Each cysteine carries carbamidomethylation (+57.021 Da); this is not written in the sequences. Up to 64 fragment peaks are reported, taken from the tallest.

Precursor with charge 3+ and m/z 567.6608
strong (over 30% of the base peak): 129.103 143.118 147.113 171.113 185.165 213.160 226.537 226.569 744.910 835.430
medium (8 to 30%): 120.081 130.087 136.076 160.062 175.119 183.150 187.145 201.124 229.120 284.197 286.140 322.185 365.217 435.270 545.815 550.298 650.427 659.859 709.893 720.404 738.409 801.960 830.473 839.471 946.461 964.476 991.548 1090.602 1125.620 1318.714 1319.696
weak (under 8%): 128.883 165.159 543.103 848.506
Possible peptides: {"VIAVDIVQNRLDFAK": "99%"}
Elemental formula: C77H129N21O22 | Monoisotopic mass: 1699.9621 Da | Explained intensity: 40% | Backbone bonds with an ion: 6 of 14 | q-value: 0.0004 | From protein: Enoyl reductase (ER) domain-containing protein (FOMPIDRAFT_1022297, S8FR83) | Residues: 196-210 | Measured neutral mass: 1699.961 Da
Ion assignments: 120.08 imm F, 129.10 y1-H2O, 130.09 y1-NH3, 147.11 y1, 185.17 a2, 201.12 y2-NH3, 213.16 b2, 284.20 b3, 286.14 internal AVD, 365.22 y3, 659.86 y11^2+, 744.91 y13^2+, 1090.60 y9, 1318.71 y11

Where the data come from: Organism(s): Fomitopsis pinicola. Proteolysis: trypsin. The instrument in this experiment was Orbitrap Exploris 480.